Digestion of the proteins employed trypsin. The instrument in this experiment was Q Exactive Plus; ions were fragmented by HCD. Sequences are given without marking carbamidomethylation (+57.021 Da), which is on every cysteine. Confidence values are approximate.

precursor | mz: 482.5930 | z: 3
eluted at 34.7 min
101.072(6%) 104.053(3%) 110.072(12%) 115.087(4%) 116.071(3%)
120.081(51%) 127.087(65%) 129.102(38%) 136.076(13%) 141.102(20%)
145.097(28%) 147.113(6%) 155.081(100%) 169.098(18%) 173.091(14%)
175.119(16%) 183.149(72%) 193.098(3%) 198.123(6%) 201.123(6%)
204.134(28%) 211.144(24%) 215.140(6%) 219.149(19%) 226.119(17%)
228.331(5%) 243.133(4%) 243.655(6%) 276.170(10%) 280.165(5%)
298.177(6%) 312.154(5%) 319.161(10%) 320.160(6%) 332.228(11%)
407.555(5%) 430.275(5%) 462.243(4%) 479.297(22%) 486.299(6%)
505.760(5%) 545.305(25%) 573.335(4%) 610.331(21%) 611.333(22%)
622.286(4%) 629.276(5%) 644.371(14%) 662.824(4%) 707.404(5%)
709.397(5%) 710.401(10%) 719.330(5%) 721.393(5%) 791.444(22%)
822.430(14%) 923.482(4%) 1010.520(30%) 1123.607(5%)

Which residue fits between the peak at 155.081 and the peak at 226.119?
The peaks are 71.038 apart, matching alanine (A) with residue mass 71.037.

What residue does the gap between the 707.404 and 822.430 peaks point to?
Peak-to-peak difference 115.026; matches aspartate (D), residue mass 115.027.

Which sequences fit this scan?
GPAPISTDDIFKGK
Assignment confidence: 0.99

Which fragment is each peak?
| m/z | ion |
|---|---|
| 120.081 | Imm-F |
| 127.087 | a2 |
| 129.102 | y1-18 |
| 141.102 | PA-28 internal |
| 147.113 | y1 |
| 155.081 | b2 |
| 169.098 | PA internal |
| 183.149 | PI-28 internal |
| 198.123 | a3 |
| 201.123 | IS internal |
| 204.134 | y2 |
| 211.144 | PI internal |
| 226.119 | b3 |
| 276.170 | FK internal |
| 280.165 | PIS-18 internal |
| 298.177 | PIS internal |
| 332.228 | y3 |
| 407.555 | y11^3 |
| 462.243 | y8^2 |
| 479.297 | y4 |
| 505.760 | y9^2 |
| 629.276 | PISTDD internal |
| 707.404 | y6 |
| 822.430 | y7 |
| 923.482 | y8 |
| 1010.520 | y9 |
| 1123.607 | y10 |